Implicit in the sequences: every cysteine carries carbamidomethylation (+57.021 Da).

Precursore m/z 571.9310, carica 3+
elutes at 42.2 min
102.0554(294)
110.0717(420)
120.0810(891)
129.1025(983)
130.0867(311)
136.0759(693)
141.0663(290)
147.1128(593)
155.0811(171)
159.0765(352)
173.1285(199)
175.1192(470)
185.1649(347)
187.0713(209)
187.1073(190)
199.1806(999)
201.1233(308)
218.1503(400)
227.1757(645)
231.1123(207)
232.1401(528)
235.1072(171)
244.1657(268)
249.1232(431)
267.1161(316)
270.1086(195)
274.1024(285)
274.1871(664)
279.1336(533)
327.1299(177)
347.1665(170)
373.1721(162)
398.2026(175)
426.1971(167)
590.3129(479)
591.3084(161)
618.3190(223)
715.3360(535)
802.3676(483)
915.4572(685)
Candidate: GETM(+15.99)HFEYISDAVAK
Confidence in the match: 0.90
Mods: oxidation on M4
Chemical formula: C75H112N18O26S
Calculated monoisotopic mass: 1712.7716 Da
From protein: 6,7-dimethyl-8-ribityllumazine synthase (PTTT1_LOCUS55569, A0A8J9U111)
Residues: 80-94
Organism: Phaeodactylum tricornutum
Explained peaks:
ion	m/z
Imm-E	102.0554
Imm-H	110.0717
Imm-F	120.0810
y(1)-H2O	129.1025
y(1)-NH3	130.0867
Imm-Y	136.0759
y(1)	147.1128
a(2)	159.0765
b(2)	187.0713
y(2)-NH3	201.1233
y(2)	218.1503
b(3)-H2O	270.1086
internal SDA	274.1024
internal SDAV	373.1721
y(6)	590.3129

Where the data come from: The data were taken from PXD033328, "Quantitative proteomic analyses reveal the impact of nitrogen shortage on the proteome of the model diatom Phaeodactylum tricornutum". This one is from Phaeodactylum tricornutum. Recorded for this sample: strain: Pt1 CCMP2561; material: cells; time: 7 days. The digestion used trypsin. The spectra come from Q Exactive HF, and fragmentation was by HCD.